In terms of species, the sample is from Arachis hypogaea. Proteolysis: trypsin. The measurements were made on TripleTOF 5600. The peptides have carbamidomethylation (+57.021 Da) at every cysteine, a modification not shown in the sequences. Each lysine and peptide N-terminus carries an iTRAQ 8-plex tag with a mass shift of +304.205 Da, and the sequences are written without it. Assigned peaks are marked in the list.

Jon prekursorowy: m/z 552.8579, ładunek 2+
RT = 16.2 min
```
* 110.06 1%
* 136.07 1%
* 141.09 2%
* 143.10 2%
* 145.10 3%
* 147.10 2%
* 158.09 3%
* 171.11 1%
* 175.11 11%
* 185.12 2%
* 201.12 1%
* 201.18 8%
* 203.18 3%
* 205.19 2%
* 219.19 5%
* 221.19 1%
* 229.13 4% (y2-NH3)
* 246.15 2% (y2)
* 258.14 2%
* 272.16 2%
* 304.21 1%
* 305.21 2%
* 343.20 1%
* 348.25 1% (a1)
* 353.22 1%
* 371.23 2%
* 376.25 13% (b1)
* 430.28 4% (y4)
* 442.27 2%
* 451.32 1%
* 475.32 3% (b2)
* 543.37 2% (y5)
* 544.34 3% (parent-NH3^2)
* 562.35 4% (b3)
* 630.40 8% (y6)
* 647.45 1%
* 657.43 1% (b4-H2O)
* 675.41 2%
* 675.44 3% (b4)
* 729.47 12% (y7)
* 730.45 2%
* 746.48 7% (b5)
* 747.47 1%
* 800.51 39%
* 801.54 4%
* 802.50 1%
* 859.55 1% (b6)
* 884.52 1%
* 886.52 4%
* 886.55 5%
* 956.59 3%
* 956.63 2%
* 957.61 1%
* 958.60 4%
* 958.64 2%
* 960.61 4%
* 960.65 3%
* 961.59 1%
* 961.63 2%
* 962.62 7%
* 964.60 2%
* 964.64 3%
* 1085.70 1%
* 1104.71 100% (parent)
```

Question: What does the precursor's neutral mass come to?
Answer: First m/z − 1.00728, then × 2: 1103.701 Da.

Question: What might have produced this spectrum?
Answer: AVSLAIAR (confidence 90%); or AVSLALAR (confidence 10%)
These differ only by I and L, which have the same mass.